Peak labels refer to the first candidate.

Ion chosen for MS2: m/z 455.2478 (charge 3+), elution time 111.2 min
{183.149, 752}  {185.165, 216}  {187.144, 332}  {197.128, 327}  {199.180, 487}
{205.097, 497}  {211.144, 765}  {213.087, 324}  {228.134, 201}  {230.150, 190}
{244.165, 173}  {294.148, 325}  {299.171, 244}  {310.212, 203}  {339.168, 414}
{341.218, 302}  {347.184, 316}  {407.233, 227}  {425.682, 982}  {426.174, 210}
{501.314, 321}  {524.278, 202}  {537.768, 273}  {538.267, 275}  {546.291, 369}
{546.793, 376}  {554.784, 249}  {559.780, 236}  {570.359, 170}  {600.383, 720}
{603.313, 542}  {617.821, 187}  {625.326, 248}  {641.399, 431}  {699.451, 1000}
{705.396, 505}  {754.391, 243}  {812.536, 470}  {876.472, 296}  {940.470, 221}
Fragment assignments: 554.78: y9++; 754.39: y6; 876.47: y7-CH4SO; 940.47: y7
Peptide call: AALPAWANFM(ox)KK
P(correct): 90%
Other candidates: none
Modified residues: oxidation on M10
Precursor error: +7.1 ppm
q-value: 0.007
Organism: Chlorobaculum tepidum
Residues whose order the peaks leave open: A1-L3, P4-A5, A7-K12

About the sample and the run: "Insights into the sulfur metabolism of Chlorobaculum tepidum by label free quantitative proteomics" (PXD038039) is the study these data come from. Sample species: Chlorobaculum tepidum TLS. Sample conditions: material: whole cell lysate; time: 40 hours post incubation. Cleavage enzyme: trypsin. Fragmentation by HCD.